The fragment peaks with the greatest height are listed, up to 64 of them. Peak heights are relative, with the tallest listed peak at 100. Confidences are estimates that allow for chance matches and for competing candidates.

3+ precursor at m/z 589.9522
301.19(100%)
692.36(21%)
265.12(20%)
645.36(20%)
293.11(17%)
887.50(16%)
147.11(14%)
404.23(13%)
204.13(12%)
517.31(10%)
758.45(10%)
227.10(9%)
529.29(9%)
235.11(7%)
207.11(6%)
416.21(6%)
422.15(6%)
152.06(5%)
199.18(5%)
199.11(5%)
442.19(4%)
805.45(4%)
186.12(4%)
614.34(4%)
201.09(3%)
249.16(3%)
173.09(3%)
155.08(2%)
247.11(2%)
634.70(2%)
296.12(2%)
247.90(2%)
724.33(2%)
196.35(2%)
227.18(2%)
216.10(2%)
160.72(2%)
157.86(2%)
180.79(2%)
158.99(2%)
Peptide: ASSFEPESQLYIDPGK [0.90]
Molecular formula: C79H118N18O28 | Measured neutral mass: 1766.835 Da
Annotated peaks:
301.19(100%) y3
692.36(21%) y6
265.12(20%) ?
645.36(20%) ?
293.11(17%) ?
887.50(16%) ?
147.11(14%) y1
404.23(13%) ?
204.13(12%) y2
517.31(10%) ?
758.45(10%) ?
227.10(9%) int EP
529.29(9%) y5
235.11(7%) int SF
207.11(6%) int SF-CO
416.21(6%) y4
422.15(6%) ?
152.06(5%) ?
199.18(5%) ?
199.11(5%) int EP-CO
442.19(4%) int PESQ
805.45(4%) y7
186.12(4%) y2-H2O
614.34(4%) ?
201.09(3%) ?
249.16(3%) ?
173.09(3%) ?
155.08(2%) int PG
247.11(2%) ?
634.70(2%) ?
296.12(2%) ?
247.90(2%) ?
724.33(2%) ?
196.35(2%) ?
227.18(2%) ?
216.10(2%) int SQ
160.72(2%) ?
157.86(2%) ?
180.79(2%) ?
158.99(2%) ?

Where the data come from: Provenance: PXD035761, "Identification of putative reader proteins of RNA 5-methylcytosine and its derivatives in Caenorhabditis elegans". Taxonomy: Caenorhabditis elegans. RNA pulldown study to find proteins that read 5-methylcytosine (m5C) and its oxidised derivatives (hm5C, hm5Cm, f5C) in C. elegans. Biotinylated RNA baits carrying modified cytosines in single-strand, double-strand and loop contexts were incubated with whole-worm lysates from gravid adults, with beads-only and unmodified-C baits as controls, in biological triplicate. Sample conditions: material: whole worm lysate, RNA bait pulldown; time: gravid adult; medium: NGM plates with E. coli HB101. Protease for the digest: trypsin. MS/MS acquired on Q Exactive. These are deconvoluted peaks, so an ion of higher charge, the precursor included, can appear at its 1+ m/z.